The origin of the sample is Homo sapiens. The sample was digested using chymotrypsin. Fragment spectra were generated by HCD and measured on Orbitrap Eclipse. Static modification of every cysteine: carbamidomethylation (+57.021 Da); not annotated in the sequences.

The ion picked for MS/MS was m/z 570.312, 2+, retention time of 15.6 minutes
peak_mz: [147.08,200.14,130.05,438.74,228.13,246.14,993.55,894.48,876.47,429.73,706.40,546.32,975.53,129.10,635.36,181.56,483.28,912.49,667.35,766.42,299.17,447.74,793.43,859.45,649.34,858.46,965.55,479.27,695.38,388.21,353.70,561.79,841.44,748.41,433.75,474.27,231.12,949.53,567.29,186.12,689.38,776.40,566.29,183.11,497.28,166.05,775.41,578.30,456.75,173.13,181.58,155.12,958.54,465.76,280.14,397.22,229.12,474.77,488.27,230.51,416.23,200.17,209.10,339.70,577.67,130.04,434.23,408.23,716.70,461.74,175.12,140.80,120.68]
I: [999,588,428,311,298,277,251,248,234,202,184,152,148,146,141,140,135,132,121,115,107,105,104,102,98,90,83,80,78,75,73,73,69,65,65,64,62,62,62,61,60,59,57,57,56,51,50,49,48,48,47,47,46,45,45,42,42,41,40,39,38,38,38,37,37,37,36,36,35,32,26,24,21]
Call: NLAKHAASTVQ
Chance of being right: 99%
PTMs: none
Formula: C48H82N16O16
Calculated monoisotopic mass: 1138.6095 Da
Matched intensity: 68%
Bonds covered: 7 of 10
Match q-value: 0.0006
Precursor neutral mass: 1138.609 Da
Termini: one end was not made by the enzyme
Order not shown by the fragments: N1-L2, K4-A6
Identified fragments: y1 +Q 147.08, y2 +V 246.14, y4 +ST 434.23, y9 912.49, y9++ 456.75, b2 +NL 228.13, b3 +A 299.17, b6 +KHA 635.36, b7 +A 706.40, b7++ 353.70, b8 +S 793.43, b8++ 397.22, b9 +T 894.48, b9++ 447.74, b10 +V 993.55, b10++ 497.28, y1-NH3 130.05, y2-NH3 229.12, b5-H2O 546.32, b7-NH3 689.38, b8-H2O 775.41, b8-NH3 776.40, b8-H2O++ 388.21, b9-H2O 876.47, b9-H2O++ 438.74, b10-H2O 975.53, b10-H2O++ 488.27, a2 200.14, a10 965.55, precursor-NH3++ 561.79, internal HA 209.10, internal HAA 280.14, internal AKHA 408.23